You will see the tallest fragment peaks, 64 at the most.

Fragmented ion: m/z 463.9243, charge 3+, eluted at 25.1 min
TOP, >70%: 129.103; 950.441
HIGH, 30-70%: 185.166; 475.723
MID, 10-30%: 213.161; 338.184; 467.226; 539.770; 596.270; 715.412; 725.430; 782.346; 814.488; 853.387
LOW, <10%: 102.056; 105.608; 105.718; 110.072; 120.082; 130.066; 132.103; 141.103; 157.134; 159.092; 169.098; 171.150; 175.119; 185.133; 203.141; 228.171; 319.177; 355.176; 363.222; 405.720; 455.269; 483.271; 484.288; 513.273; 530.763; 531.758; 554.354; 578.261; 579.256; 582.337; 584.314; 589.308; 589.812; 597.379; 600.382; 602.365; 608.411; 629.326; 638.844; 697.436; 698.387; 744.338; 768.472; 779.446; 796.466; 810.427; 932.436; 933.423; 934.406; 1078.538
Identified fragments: 950.441 -> y7, 185.166 -> a2, 475.723 -> y7++, 596.270 -> y4, 782.346 -> y5, 213.161 -> b2, 338.184 -> y2, 853.387 -> y6, 539.770 -> y8++, 467.226 -> y3, 228.171 -> int. VK, 159.092 -> immonium W, 175.119 -> y1, 141.103 -> int. PA-CO, 169.098 -> int. PA, 932.436 -> y7-H2O, 1078.538 -> y8, 638.844 -> y10++, 530.763 -> y8-H2O++, 933.423 -> y7-NH3, 355.176 -> int. PAW, 102.056 -> immonium E, 578.261 -> y4-H2O, 589.812 -> y9++ 13C, 483.271 -> int. KPAW, 608.411 -> b6, 589.308 -> y9++
Best match: LVVKPAWEEYR
Conf.: confident
Mods: none
Monoisotopic mass: 1388.7452 Da
From protein: Ribosomal protein L11 methyltransferase (prmA, A0A1M6AB36)
Measured neutral mass: 1388.751 Da
Residues the ladder does not order: none

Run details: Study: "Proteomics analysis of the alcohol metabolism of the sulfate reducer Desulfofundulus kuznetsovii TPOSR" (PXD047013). The material is from Desulfofundulus sp. TPOSR. Sample details: strain: TPOSR (DSM 110707); genome: GCF_011393055.1; material: cells; treatment: lactate (20 mM) as electron donor; time: mid-exponential phase. The protein sample was treated with trypsin for digestion. How were the spectra acquired? On Orbitrap Exploris 480, using HCD.